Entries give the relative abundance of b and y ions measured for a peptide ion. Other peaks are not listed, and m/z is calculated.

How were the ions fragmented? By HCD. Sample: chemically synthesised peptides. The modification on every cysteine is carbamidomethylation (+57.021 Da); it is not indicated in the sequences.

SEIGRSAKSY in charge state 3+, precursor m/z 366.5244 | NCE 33
182.081	100	y(1)
217.082	30	b(2)
269.113	55	y(2)
384.704	28	y(7)(2+)
415.230	10	b(8)(2+)
441.246	39	y(8)(2+)
468.245	5	y(4)
543.289	5	b(5)
555.277	4	y(5)
768.400	22	y(7)

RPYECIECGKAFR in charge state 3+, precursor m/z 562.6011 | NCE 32
175.119	45	y(1)
254.161	13	b(2)
353.652	19	b(5)(2+)
369.689	45	y(6)(2+)
393.224	22	y(3)
417.224	45	b(3)
434.211	16	y(7)(2+)
521.319	14	y(4)
546.267	48	b(4)
578.341	40	y(5)
706.298	85	b(5)
738.372	87	y(6)
765.347	20	y(12)(2+)
819.382	100	b(6)
867.414	54	y(7)
948.424	38	b(7)
980.498	11	y(8)

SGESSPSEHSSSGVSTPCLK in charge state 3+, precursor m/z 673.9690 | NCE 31
145.061	22	b(2)
147.113	11	y(1)
259.144	3	y(4)(2+)
260.197	8	y(2)
274.103	35	b(3)
309.668	2	y(5)(2+)
361.135	20	b(4)
420.228	4	y(3)
448.167	10	b(5)
517.280	70	y(4)
608.739	2	b(13)(2+)
618.328	13	y(5)
630.306	22	y(12)(2+)
658.273	3	b(14)(2+)
694.827	4	y(13)(2+)
705.360	57	y(6)
738.343	13	y(14)(2+)
786.870	100	y(15)(2+)
804.428	6	y(7)
830.386	93	y(16)(2+)
861.450	16	y(8)
873.902	26	y(17)(2+)
898.354	3	b(9)
938.423	6	y(18)(2+)
948.482	14	y(9)
966.934	12	y(19)(2+)
1035.514	14	y(10)
1122.546	16	y(11)
1216.471	5	b(13)
1259.605	6	y(12)
1475.679	2	y(14)

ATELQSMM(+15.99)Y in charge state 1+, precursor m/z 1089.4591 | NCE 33
173.092	28	b(2)
182.081	4	y(1)
302.135	90	b(3)
329.117	100	y(2)
415.219	45	b(4)
460.157	24	y(3)
543.277	12	b(5)
547.189	8	y(4)
630.309	14	b(6)
675.248	5	y(5)
761.350	4	b(7)
788.332	1	y(6)

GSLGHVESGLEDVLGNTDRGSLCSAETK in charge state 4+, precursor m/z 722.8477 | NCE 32
145.061	5	b(2)
147.113	44	y(1)
248.160	48	y(2)
258.145	9	b(3)
315.166	4	b(4)
377.203	7	y(3)
448.240	8	y(4)
452.225	15	b(5)
469.241	4	b(10)(2+)
535.272	12	y(5)
551.294	27	b(6)
554.774	10	y(10)(2+)
591.275	18	b(12)(2+)
612.288	5	y(11)(2+)
680.336	21	b(7)
695.303	12	y(6)
719.833	13	y(13)(2+)
748.344	100	y(14)(2+)
767.368	10	b(8)
804.886	67	y(15)(2+)
824.390	29	b(9)
854.420	13	y(16)(2+)
911.934	20	y(17)(2+)
937.474	28	b(10)
952.440	6	y(9)
976.455	8	y(18)(2+)
1066.516	8	b(11)
1181.543	29	b(12)
1280.612	7	b(13)

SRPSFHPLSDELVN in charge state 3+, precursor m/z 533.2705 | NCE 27
133.061	50	y(1)
232.129	7	y(2)
244.140	1	b(2)
405.206	3	b(7)(2+)
461.748	3	b(8)(2+)
505.264	4	b(9)(2+)
562.778	12	b(10)(2+)
627.299	83	b(11)(2+)
683.841	100	b(12)(2+)
712.353	9	b(6)
733.375	25	b(13)(2+)
809.405	1	b(7)
922.489	1	b(8)
1253.591	1	b(11)
1366.675	2	b(12)

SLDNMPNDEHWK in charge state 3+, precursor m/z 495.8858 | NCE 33
147.113	14	y(1)
201.123	41	b(2)
235.629	1	y(3)(2+)
300.150	1	y(4)(2+)
316.150	8	b(3)
333.192	22	y(2)
357.664	1	y(5)(2+)
414.685	2	y(6)(2+)
430.193	4	b(4)
463.212	71	y(7)(2+)
470.251	16	y(3)
528.732	15	y(8)(2+)
561.234	3	b(5)
577.233	2	b(10)(2+)
585.753	1	y(9)(2+)
599.294	12	y(4)
643.267	6	y(10)(2+)
714.321	11	y(5)
828.363	17	y(6)
925.416	100	y(7)
1056.457	6	y(8)

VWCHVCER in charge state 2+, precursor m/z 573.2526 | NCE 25
175.119	14	y(1)
286.155	39	b(2)
350.663	14	y(5)(2+)
430.679	100	y(6)(2+)
446.186	22	b(3)
464.192	20	y(3)
523.718	89	y(7)(2+)
563.261	41	y(4)
583.245	10	b(4)
682.313	9	b(5)
700.320	61	y(5)
860.350	98	y(6)
971.386	9	b(7)